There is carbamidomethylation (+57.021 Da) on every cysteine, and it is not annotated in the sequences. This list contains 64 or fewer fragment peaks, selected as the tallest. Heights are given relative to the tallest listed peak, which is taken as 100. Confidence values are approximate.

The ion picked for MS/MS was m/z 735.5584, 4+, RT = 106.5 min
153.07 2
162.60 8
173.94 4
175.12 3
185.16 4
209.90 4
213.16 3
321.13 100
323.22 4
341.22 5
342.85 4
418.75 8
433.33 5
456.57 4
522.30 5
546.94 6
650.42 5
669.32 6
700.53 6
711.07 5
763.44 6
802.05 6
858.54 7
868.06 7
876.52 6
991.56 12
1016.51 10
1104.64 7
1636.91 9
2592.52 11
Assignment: AAS[Phospho]ES[Phospho]MDQEEHDAHHIDLIQYIAR - 90%
Molecular formula: C117H181N35O48P2S | Precursor mass error: +1.7 ppm | Explained intensity: 17% | Bond coverage: 6 of 23 | Precursor neutral mass: 2938.204 Da
Explained peaks:
y1 175.12
y4 522.30
p-H3PO4 4+ 711.07
y6 763.44
y7 876.52
y8 991.56
y9 1104.64

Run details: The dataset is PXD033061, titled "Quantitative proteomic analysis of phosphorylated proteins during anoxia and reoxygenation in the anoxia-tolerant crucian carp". Taxonomy: Carassius carassius. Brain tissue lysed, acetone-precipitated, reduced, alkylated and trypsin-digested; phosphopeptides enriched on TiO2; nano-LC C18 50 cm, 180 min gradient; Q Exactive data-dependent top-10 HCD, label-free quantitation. Sample details: material: brain; extract: phosphopeptides (TiO2 enrichment). Digestion was done with trypsin. Instrument = Q Exactive.